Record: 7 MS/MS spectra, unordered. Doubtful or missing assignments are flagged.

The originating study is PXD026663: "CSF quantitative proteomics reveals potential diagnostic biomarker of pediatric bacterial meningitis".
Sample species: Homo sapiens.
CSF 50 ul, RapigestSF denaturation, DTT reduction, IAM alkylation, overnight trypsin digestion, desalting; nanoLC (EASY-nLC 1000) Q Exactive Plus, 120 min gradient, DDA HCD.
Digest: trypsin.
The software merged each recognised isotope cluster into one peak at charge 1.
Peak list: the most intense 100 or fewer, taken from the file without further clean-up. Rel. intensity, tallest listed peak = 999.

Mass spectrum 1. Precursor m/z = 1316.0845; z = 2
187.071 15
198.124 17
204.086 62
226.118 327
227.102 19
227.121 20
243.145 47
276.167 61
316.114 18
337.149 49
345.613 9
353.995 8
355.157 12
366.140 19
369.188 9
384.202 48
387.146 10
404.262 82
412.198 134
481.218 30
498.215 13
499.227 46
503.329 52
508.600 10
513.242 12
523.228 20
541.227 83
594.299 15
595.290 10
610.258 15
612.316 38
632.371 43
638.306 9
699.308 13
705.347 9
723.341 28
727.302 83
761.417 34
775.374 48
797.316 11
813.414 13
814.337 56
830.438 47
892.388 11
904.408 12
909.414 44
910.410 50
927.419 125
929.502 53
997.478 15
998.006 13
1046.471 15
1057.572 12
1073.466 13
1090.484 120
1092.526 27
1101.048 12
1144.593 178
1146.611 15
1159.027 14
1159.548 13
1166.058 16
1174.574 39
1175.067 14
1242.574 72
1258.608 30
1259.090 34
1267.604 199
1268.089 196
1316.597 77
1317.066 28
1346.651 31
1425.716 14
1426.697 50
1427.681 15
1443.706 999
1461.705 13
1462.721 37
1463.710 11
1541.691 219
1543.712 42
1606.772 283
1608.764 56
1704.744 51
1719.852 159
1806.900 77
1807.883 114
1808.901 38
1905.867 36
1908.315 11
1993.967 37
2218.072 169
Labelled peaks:
276.167  y2+ +TR
404.262  y3+ +K
503.329  y4+ +V
632.371  y5+ +E
761.417  y6+ +E
1242.574  y10+
1541.691  y13+ +PSD
1704.744  y14+ +Y
909.414  y15++ +L
187.071  b2+ +AD
316.114  b3+ +E
541.227  b5+ +PQ
727.302  b6+ +W
814.337  b7+ +S
927.419  b8+ +L
1090.484  b9+ +Y
830.438  y7-H3PO4+
929.502  y8-H3PO4+
1057.572  y9-H3PO4+
1144.593  y10-H3PO4+
1346.651  y12-H3PO4+
1443.706  y13-H3PO4+
1606.772  y14-H3PO4+
1719.852  y15-H3PO4+
1806.900  y16-H3PO4+
2218.072  y19-H3PO4+
797.316  b7-NH3+
1073.466  b9-NH3+
699.308  a6+
198.124  int(PQ-CO)
226.118  int(PQ)
227.102  int(EP)
412.198  int(PQW)
499.227  int(PQWS)
612.316  int(PQWSL)
775.374  int(PQWSLY)
227.121  int(PQ) M+1
Proposed peptide: ADEPQWSLYPSDSQVS[+79.9663]EEVKTR
ID confidence: 98%
Mods: phosphorylation on S16 | Formula: C110H168N29O44P | Species: Homo sapiens | Observed mass: 2630.154 Da

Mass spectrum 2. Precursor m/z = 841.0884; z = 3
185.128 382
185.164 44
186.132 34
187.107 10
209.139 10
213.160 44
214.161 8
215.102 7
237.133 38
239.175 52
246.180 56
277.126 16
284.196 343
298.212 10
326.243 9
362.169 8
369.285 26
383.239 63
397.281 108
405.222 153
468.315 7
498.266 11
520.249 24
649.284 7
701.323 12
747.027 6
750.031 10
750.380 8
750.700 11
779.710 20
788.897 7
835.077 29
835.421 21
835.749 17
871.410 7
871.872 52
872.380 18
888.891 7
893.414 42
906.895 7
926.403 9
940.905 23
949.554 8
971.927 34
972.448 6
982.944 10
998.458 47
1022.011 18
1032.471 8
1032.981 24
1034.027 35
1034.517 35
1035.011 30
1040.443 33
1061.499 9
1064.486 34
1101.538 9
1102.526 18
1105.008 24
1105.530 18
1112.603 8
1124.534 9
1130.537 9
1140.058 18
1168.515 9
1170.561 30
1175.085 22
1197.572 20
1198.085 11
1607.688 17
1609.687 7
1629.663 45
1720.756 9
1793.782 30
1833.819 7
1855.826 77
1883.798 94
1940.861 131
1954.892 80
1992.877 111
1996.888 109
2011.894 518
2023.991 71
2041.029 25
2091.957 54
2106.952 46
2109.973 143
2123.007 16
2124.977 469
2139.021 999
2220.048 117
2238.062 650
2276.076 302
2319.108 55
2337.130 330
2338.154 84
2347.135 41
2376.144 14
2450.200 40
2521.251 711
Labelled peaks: none made
Proposed peptide: no peptide assigned
Observed mass: 2520.243 Da

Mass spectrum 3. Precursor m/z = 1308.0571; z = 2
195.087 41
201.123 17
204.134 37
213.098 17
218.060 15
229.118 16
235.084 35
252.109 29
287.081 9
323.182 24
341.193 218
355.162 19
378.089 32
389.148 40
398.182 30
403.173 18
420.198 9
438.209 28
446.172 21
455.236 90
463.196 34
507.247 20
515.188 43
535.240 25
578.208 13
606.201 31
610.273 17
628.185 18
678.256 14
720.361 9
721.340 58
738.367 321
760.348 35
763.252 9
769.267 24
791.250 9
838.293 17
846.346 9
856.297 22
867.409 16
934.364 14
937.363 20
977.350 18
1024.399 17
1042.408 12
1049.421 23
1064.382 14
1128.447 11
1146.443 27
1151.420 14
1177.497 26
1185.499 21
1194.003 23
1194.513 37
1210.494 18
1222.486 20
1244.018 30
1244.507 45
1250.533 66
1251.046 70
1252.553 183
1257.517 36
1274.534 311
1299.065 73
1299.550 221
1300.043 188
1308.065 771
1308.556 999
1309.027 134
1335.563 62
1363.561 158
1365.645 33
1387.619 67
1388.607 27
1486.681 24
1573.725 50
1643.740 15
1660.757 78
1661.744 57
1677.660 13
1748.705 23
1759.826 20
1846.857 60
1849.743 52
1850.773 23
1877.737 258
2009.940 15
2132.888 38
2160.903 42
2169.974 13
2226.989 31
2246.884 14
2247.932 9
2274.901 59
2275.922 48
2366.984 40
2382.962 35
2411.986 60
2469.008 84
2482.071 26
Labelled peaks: none made
Proposed peptide: unknown
Observed mass: 2614.100 Da

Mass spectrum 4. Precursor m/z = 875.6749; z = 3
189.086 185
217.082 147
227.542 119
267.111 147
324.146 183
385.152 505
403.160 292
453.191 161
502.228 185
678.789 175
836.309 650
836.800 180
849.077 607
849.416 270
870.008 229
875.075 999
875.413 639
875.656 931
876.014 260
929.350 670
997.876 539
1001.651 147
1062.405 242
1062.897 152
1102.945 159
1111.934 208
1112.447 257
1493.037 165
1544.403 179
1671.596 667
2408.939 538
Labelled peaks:
1671.596  y13+
836.309  y13++
929.350  y14++ +W
997.876  y15++ +H
1062.405  y16++ +E
1111.934  y17++ +V
2408.939  y18+ +W
217.082  b2+ +DT
403.160  b3+ +W
502.228  b4+ +V
385.152  b3-H2O+
189.086  a2+
870.008  p-NH3+++
267.111  int(EH)
324.146  int(HW)
453.191  int(EHW)
Proposed peptide: DTWVEHWPEEDEC[+57.0215]QDEENQK with a sodium ion in place of a proton (+21.982 Da); the site is not settled
ID confidence: 40%
Other candidates: another sequence or form (60%)
Observed mass: 2624.003 Da

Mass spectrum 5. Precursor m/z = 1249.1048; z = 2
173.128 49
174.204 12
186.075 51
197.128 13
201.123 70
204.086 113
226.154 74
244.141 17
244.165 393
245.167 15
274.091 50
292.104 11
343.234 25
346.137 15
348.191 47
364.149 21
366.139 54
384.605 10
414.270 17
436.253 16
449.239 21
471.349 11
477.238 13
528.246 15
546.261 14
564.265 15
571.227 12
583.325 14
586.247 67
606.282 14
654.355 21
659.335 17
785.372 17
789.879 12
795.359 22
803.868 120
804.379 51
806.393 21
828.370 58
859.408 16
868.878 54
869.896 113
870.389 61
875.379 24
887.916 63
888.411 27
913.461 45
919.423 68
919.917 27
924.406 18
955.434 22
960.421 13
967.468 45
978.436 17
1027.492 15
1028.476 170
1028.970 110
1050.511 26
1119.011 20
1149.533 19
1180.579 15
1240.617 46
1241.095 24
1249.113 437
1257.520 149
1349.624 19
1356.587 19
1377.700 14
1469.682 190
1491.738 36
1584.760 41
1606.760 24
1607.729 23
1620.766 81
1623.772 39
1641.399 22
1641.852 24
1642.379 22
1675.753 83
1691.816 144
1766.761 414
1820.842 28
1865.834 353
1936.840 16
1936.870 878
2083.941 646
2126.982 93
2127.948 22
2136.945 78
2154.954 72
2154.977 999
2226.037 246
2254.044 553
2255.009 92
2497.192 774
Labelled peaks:
244.165  y2+ +PK
343.234  y3+ +V
414.270  y4+ +A
1377.700  y12+
1491.738  y13+ +N
1620.766  y14+ +E
1691.816  y15+ +A
1820.842  y16+ +E
967.468  y17++ +L
201.123  b2+ +SL
348.191  b3+ +F
449.239  b4+ +T
564.265  b5+ +D
806.393  b7+ +LE
1257.520  b11+
1356.587  b12+ +V
1469.682  b13+ +L
803.868  b14++ +H
1766.761  b15+ +C[+57.0215]
1865.834  b16+ +V
1936.870  b17+ +A
2083.941  b18+ +F
2154.977  b19+ +A
2254.044  b20+ +V
226.154  y2-H2O+
546.261  b5-H2O+
659.335  b6-H2O+
795.359  b14-NH3++
875.379  b15-NH3++
924.406  b16-H2O++
960.421  b17-NH3++
2136.945  b19-H2O+
1119.011  b20-NH3++
173.128  a2+
2126.982  a19+
2226.037  a20+
2497.192  p+
197.128  int(VP)
346.137  int(FTD-H2O)
364.149  int(FTD)
477.238  int(LFTD)
245.167  y2+ M+1
Proposed peptide: SLFTDLEAENDVLHC[+57.0215]VAFAVPK and a sodium ion in place of a proton (+21.982 Da), position not fixed by the fragments
ID confidence: 90%
Species: Homo sapiens | Observed mass: 2496.195 Da

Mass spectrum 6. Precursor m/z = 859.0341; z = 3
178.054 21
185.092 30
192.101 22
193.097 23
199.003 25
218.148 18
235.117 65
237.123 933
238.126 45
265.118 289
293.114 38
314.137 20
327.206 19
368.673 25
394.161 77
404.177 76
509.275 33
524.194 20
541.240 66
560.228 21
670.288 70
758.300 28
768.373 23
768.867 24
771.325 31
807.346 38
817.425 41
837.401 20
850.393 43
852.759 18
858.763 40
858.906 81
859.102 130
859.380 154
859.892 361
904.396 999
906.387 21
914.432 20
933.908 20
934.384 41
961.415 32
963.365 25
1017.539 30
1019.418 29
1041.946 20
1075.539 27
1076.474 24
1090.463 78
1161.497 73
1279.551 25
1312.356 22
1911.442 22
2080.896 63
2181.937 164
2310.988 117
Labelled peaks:
218.148  y2+ +AK
541.240  y4+ +C[+57.0215]Y
670.288  y5+ +E
807.346  y6+ +H
404.177  y6++
904.396  y7+ +P
1019.418  y8+ +D
1090.463  y9+ +A
1161.497  y10+ +A
2080.896  y17+
2181.937  y18+ +T
2310.988  y19+ +E
265.118  b2+ +TY
394.161  b3+ +E
237.123  a2+
235.117  int(PH)
293.114  int(YE)
524.194  int(PHEC[+57.0215])
238.126  a2+ M+1
Proposed peptide: TYETTLEK[+57.0215]C[+57.0215]C[+57.0215]AAADPHEC[+57.0215]YAK
ID confidence: 45%
Other candidates: TYETTLE[+57.0215]KC[+57.0215]C[+57.0215]AAADPHEC[+57.0215]YAK (25%); another sequence or form (30%)
The peaks do not settle the modification site.
Observed mass: 2574.080 Da

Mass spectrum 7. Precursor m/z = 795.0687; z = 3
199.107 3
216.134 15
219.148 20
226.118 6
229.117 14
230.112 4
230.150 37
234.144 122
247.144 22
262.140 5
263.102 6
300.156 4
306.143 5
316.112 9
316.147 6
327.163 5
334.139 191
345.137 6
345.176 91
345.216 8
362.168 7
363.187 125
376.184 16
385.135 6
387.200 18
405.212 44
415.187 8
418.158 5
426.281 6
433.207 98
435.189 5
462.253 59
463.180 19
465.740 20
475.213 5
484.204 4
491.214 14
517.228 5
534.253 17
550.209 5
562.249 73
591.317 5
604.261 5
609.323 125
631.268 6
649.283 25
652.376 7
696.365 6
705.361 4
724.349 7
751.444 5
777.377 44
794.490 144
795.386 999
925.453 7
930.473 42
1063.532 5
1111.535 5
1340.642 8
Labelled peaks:
262.140  y2+ +DK
705.361  y6+
930.473  y8+ +PQ
465.740  y8++
1063.532  y18++
925.453  b8+
1111.535  b9+ +W
1340.642  b11+ +TQ
376.184  b6-H2O++
230.150  a2+
Proposed peptide: [+57.0215]-SITC[+57.0215]IHGVWTQLPQC[+57.0215]VAIDK
ID confidence: 40%
Other candidates: another sequence or form (60%)
Observed mass: 2382.184 Da